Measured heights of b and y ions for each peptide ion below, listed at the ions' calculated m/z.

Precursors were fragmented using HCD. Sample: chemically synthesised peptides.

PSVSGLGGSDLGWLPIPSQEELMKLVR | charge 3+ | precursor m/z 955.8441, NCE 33
(175.119,25) (y(1))
(185.092,12) (b(2))
(274.187,6) (y(2))
(284.160,7) (b(3))
(371.193,5) (b(4))
(387.271,7) (y(3))
(515.366,7) (y(4))
(541.298,8) (b(6))
(573.321,8) (y(9)++)
(598.320,5) (b(7))
(616.837,8) (y(10)++)
(646.407,6) (y(5))
(665.363,100) (y(11)++)
(721.905,4) (y(12)++)
(742.373,7) (b(9))
(759.491,6) (y(6))
(770.432,17) (y(13)++)
(826.974,5) (y(14)++)
(857.400,13) (b(10))
(888.534,7) (y(7))
(970.484,11) (b(11))
(1017.576,10) (y(8))
(1027.505,24) (b(12))
(1213.585,23) (b(13))
(1232.667,14) (y(10))
(1326.669,21) (b(14))
(1329.719,75) (y(11))
(1539.856,44) (y(13))

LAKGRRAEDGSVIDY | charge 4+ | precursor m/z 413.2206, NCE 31
(182.081,63) (y(1))
(185.128,1) (b(2))
(297.108,21) (y(2))
(341.727,1) (b(6)++)
(352.197,1) (b(10)+++)
(381.207,5) (b(11)+++)
(441.767,2) (b(8)++)
(490.267,1) (b(14)+++)
(499.281,28) (b(9)++)
(527.791,10) (b(10)++)
(571.307,100) (b(11)++)
(620.841,81) (b(12)++)
(677.383,7) (b(13)++)

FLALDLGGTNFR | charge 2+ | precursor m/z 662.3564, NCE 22
(175.119,3) (y(1))
(261.160,61) (b(2))
(322.187,4) (y(2))
(332.197,64) (b(3))
(382.706,1) (y(7)++)
(436.230,5) (y(3))
(440.220,1) (y(8)++)
(445.281,18) (b(4))
(496.762,3) (y(9)++)
(532.280,17) (y(10)++)
(537.278,6) (y(4))
(560.308,36) (b(5))
(588.822,6) (y(11)++)
(594.299,27) (y(5))
(651.321,100) (y(6))
(673.392,23) (b(6))
(730.413,8) (b(7))
(764.405,38) (y(7))
(787.435,2) (b(8))
(879.432,70) (y(8))
(888.483,2) (b(9))
(992.516,36) (y(9))
(1002.525,1) (b(10))
(1063.553,63) (y(10))
(1149.594,1) (b(11))
(1176.637,2) (y(11))

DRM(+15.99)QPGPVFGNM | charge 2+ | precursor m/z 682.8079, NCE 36
(150.058,63) (y(1))
(264.101,59) (y(2))
(272.135,11) (b(2))
(321.123,27) (y(3))
(351.155,41) (b(6)++)
(399.682,54) (b(7)++)
(419.171,21) (b(3))
(449.216,39) (b(8)++)
(468.191,22) (y(4))
(522.750,17) (b(9)++)
(547.229,95) (b(4))
(551.261,10) (b(10)++)
(608.282,4) (b(11)++)
(644.282,5) (b(5))
(664.312,14) (y(6))
(701.304,87) (b(6))
(818.387,29) (y(8))
(897.425,100) (b(8))
(1044.493,20) (b(9))
(1101.515,17) (b(10))
(1215.557,5) (b(11))

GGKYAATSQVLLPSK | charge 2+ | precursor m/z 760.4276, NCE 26
(115.050,1) (b(2))
(147.113,4) (y(1))
(234.145,5) (y(2))
(243.145,15) (b(3))
(331.198,100) (y(3))
(406.208,27) (b(4))
(444.282,22) (y(4))
(477.246,23) (b(5))
(482.248,2) (b(10)++)
(538.790,1) (b(11)++)
(548.283,16) (b(6))
(557.366,8) (y(5))
(595.332,1) (b(12)++)
(639.359,1) (y(12)++)
(643.859,1) (b(13)++)
(649.330,7) (b(7))
(656.434,3) (y(6))
(703.406,8) (y(13)++)
(731.917,1) (y(14)++)
(736.362,2) (b(8))
(784.493,5) (y(7))
(864.421,3) (b(9))
(871.525,10) (y(8))
(963.489,6) (b(10))
(972.572,20) (y(9))
(1043.609,25) (y(10))
(1076.573,12) (b(11))
(1114.647,27) (y(11))
(1189.658,33) (b(12))
(1277.710,17) (y(12))
(1286.710,1) (b(13))
(1373.742,1) (b(14))